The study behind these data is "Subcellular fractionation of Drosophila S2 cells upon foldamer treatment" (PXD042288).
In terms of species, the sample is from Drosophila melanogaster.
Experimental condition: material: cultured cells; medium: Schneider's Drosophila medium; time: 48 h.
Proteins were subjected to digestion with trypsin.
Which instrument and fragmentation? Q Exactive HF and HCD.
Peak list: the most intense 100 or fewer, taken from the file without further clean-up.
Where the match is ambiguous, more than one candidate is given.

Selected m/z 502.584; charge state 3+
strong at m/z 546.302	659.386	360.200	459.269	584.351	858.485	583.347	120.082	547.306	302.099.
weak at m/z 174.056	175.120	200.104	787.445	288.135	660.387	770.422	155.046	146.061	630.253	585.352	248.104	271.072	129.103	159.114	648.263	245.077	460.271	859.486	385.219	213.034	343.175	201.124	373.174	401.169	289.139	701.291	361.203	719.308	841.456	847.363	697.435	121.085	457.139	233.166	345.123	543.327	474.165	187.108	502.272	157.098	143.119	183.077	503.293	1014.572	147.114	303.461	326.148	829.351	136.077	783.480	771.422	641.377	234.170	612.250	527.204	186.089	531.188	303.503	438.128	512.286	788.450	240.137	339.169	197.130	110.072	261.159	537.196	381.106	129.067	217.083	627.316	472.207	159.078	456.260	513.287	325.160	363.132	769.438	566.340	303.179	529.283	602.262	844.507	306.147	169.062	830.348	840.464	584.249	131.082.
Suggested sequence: GW[+3.9949]DEGVAQLSVGQR, 90%
Modified residues: oxidation to kynurenine on W2
Elemental formula: C63H100N20O23
Monoisotopic mass: 1504.7270 Da
Explained intensity: 64%
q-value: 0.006
Species: Drosophila melanogaster
Measured neutral mass: 1504.730 Da
Marked peaks:
mz,ion
175.120,y(1)
303.179,y(2)
360.200,y(3)
459.269,y(4)
546.302,y(5)
659.386,y(6)
787.445,y(7)
858.485,y(8)
1014.572,y(10)
248.104,b(2)
363.132,b(3)
648.263,b(6)
719.308,b(7)
847.363,b(8)
343.175,y(3)-NH3
641.377,y(6)-H2O
769.438,y(7)-H2O
770.422,y(7)-NH3
385.219,y(7)-H2O^2
841.456,y(8)-NH3
345.123,b(3)-H2O
474.165,b(4)-H2O
531.188,b(5)-H2O
630.253,b(6)-H2O
701.291,b(7)-H2O
829.351,b(8)-H2O
129.103,GV-CO internal
157.098,GV internal
159.114,SV-CO internal
186.089,GQ internal
187.108,SV internal
200.104,AQ internal
201.124,LS internal
217.083,DE-CO internal
245.077,DE internal
302.099,DEG internal
401.169,DEGV internal
361.203,y(3) isotope
460.271,y(4) isotope
547.306,y(5) isotope
660.387,y(6) isotope
771.422,y(7)-NH3 isotope
788.450,y(7) isotope
830.348,b(8)-H2O isotope
859.486,y(8) isotope